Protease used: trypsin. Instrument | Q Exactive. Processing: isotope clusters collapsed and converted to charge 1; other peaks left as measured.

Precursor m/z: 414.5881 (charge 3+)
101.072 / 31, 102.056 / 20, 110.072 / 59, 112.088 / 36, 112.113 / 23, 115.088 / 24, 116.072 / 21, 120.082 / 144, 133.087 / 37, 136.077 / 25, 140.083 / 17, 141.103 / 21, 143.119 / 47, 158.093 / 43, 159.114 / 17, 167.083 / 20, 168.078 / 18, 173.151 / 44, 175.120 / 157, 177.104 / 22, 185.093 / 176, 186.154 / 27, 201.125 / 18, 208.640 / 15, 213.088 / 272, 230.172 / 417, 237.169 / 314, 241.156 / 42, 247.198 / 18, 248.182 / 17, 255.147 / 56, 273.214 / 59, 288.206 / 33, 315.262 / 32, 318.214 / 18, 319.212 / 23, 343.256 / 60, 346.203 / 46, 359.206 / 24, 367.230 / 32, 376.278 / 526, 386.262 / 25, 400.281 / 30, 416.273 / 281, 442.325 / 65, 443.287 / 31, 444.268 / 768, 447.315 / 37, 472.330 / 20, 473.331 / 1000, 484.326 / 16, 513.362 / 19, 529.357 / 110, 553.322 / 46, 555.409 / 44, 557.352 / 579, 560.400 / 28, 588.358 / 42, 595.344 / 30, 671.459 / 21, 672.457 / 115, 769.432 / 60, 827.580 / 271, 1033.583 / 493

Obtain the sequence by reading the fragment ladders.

Since the precursor at m/z 414.5881 has charge 3+, its neutral mass is 1240.742 Da.

Take water plus a proton (19.018) as the start and read the y series from the C-terminus:
y1 376.278: +357.260 = K(+229.16)
y2 473.331: +97.053 = P
y3 588.358: +115.027 = D
Subtract the last y ion from the whole peptide (MH+): 653.39 = a gap of unknown composition

b series, read from the N-terminus, beginning at a proton (1.007):
b2 444.268: +443.261 = maybe D + V, after taking off the terminal +229.16; order not shown
b3 557.352: +113.084 = L/I
b5 769.432: +212.080 = maybe D + P; order not shown
From: last b ion; to: whole peptide (MH+ - H2O); difference: 454.31 = maybe K(+229.16) + P; order not shown

Joining the ladders at b 557.352 and y 588.358: 97.05 = P

Together the steps give <gap 443.261>LPDPK(tmt), with each open stretch written as its mass. Leu and Ile weigh the same, so both are written L.

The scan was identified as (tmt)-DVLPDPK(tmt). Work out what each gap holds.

443.261 = (tmt)-DV (calculated 443.258)
The peptide's calculated mass is 1240.743 Da.

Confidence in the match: probable, 90%
Fragment matches: PD-28 internal (185.093), PD internal (213.088), tag ion (230.172), y2^2 (237.169), y1 (376.278), a2 (416.273), b2 (444.268), y2 (473.331), a3 (529.357), b3 (557.352), y3 (588.358), b5 (769.432)